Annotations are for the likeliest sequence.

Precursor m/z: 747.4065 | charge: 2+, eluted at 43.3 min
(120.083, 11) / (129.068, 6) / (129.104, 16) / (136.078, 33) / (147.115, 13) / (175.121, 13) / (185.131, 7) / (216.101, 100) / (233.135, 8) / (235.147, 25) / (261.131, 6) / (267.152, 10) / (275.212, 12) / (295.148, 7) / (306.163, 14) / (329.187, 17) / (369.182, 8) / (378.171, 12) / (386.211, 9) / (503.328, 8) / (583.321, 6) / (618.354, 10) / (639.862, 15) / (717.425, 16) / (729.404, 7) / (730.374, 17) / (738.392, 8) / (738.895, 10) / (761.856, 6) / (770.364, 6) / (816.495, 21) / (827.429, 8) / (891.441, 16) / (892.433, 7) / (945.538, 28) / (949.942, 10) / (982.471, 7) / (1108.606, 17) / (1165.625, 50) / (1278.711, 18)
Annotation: 147.115 = y1 +K; 275.212 = y2 +K; 503.328 = y4 +EV; 618.354 = y5 +D; 717.425 = y6 +V; 816.495 = y7 +V; 945.538 = y8 +E; 1108.606 = y9 +Y; 1165.625 = y10 +G; 583.321 = y10 2+; 1278.711 = y11 +L; 639.862 = y11 2+; 216.101 = b2 +TN; 329.187 = b3 +L; 386.211 = b4 +G; 129.104 = y1-H2O; 369.182 = b4-NH3; 738.895 = precursor-NH3 2+; 136.078 = immonium Y
Call: TNLGYEVVDEVKK, probability 99%
Modifications: none | Formula: C66H108N16O23 | Error: +14.1 ppm | Bonds covered: 10 of 12 | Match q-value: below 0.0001

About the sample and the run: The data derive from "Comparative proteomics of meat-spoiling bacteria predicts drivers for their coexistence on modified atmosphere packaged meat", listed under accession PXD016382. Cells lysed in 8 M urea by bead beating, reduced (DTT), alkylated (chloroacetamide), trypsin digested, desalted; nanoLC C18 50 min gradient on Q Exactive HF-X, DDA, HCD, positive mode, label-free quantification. Sample details: material: bacterial cells; medium: meat simulation medium; time: exponential growth phase. Enzymatic digestion was performed using trypsin. Instrument: Q Exactive HF-X; fragmentation: HCD.